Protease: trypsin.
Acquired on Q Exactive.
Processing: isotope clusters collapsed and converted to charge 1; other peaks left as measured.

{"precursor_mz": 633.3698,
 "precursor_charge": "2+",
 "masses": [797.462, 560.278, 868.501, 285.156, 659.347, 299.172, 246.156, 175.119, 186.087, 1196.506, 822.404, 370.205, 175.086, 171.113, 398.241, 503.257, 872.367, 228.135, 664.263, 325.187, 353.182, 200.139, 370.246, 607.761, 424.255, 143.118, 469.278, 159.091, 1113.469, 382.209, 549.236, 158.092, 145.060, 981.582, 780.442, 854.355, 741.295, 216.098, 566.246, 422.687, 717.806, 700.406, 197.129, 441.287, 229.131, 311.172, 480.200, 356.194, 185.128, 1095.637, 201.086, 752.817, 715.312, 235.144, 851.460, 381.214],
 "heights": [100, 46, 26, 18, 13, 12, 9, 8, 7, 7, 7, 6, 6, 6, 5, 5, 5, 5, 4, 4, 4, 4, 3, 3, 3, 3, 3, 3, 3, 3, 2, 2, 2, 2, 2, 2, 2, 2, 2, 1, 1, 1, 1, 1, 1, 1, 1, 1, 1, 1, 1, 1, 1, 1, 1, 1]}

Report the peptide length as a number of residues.
The peptide is 12 residues long.

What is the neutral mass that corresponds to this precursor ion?
The calculation (m/z − 1.00728) × 2 returns 1264.725 Da.

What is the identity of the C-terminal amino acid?
It is arginine (R).

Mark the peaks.
175.119 -> y1 | 700.406 -> y6 | 797.462 -> y7 | 868.501 -> y8 | 981.582 -> y9 | 1095.637 -> y10 | 171.113 -> b2 | 285.156 -> b3 | 398.241 -> b4 | 469.278 -> b5 | 158.092 -> y1-NH3 | 780.442 -> y7-NH3 | 381.214 -> b4-NH3 | 143.118 -> a2 | 370.246 -> a4 | 185.128 -> int(LA) | 186.087 -> int(AN) | 200.139 -> int(NL-CO) | 228.135 -> int(NL) | 299.172 -> int(ANL) | 382.209 -> int(PGQV)

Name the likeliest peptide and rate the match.
1) VANLAPGQVLQR - 99%

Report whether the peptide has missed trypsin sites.
Zero.

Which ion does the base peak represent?
Ion: y7. m/z: 797.462. Corresponds to the last 7 residues (PGQVLQR), charge 1+.